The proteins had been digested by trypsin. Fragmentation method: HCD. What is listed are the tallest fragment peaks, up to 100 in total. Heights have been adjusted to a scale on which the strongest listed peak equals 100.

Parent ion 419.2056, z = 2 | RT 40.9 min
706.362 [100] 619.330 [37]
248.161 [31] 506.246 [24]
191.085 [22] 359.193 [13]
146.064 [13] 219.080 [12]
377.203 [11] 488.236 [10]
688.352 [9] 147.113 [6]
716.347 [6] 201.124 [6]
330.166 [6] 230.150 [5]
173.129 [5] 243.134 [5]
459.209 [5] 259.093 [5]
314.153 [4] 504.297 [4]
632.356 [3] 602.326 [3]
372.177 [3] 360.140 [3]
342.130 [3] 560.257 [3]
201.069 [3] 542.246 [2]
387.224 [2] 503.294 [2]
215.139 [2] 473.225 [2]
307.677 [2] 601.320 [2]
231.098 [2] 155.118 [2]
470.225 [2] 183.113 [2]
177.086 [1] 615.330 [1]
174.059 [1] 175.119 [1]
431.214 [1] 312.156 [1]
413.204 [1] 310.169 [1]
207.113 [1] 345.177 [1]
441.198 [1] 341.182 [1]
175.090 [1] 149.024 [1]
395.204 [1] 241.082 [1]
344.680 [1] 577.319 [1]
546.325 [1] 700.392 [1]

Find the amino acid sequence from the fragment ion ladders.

Converting the precursor at m/z 419.2056 (2+) to neutral mass gives 836.397 Da.

Beginning at water plus a proton (19.018), read the y ions from the C-terminus:
y1 147.113: +128.095 = K
y2 248.161: +101.048 = T
y3 377.203: +129.042 = E
y4 506.246: +129.043 = E
y5 619.330: +113.084 = L/I
y6 706.362: +87.032 = S
The whole peptide (MH+) lies 131.04 above the last y ion, matching M

Match = MSLEETK, mass (calc.) = 836.395 Da. The mass differences alone cannot distinguish L from I.

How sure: firm, 99%
Annotated peaks:
y1 147.113
y2 248.161
y3 377.203
y4 506.246
y5 619.330
y5++ 310.169
y6 706.362
b2 219.080
y2-H2O 230.150
y3-H2O 359.193
y4-H2O 488.236
y5-H2O 601.320
y6-H2O 688.352
y6-H2O++ 344.680
b2-H2O 201.069
b3-H2O 314.153
a2 191.085
int SL-CO 173.129
int SL-H2O 183.113
int SL 201.124
int LE-CO 215.139
int ET 231.098
int EE-H2O 241.082
int LE 243.134
int EE 259.093
int SLE-H2O 312.156
int SLE 330.166
int EET-H2O 342.130
int EET 360.140
int LEE 372.177
int SLEE 459.209
int LEET 473.225